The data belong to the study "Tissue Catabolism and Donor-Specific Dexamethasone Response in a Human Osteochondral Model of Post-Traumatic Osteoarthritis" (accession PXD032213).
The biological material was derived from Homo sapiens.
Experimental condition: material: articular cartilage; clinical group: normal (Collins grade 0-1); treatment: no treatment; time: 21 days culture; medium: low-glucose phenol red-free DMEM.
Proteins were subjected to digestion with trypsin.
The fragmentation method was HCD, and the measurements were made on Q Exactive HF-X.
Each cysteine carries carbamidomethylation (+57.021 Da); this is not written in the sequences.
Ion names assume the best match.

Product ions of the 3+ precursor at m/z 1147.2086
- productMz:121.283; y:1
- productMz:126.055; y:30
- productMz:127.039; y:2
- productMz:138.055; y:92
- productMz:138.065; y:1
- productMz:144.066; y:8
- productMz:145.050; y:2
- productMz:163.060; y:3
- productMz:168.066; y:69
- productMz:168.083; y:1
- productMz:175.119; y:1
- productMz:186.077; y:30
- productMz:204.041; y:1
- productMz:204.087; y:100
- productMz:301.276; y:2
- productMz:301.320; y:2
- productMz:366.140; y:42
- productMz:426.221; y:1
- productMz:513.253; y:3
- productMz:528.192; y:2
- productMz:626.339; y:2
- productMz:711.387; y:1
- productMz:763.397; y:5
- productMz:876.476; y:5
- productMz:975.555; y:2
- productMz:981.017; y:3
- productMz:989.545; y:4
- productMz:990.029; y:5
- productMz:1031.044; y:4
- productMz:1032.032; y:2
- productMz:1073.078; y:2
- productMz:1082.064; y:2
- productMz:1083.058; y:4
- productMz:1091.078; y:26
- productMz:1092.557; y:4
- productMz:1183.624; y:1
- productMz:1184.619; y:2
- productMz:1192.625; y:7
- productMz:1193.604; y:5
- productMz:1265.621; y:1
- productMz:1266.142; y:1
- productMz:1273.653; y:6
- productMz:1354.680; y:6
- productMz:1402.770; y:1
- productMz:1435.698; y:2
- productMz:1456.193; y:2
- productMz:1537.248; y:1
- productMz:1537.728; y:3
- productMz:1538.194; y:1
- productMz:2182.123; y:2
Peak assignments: 175.119 -> y1, 426.221 -> y3, 513.253 -> y4, 626.339 -> y5, 763.397 -> y6, 876.476 -> y7, 975.555 -> y8, 138.055 -> oxonium HexNAc fragment, 144.066 -> oxonium HexNAc fragment, 168.066 -> oxonium HexNAc-2H2O, 186.077 -> oxonium HexNAc-H2O, 204.087 -> oxonium HexNAc, 366.140 -> oxonium HexHexNAc, 528.192 -> oxonium Hex2HexNAc, 989.545 -> Y0^2, 1091.078 -> Y1^2, 1192.625 -> Y2^2, 1273.653 -> Y3^2, 1354.680 -> Y4^2, 1435.698 -> Y5^2
Candidates, best first: {"NSFN(+1460.53)ISNLLVLHLSHNR with an M+1 precursor": "very likely"}
Monoisotopic mass: 3437.5832 Da | Matched intensity: 82% | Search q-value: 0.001 | Organism: Homo sapiens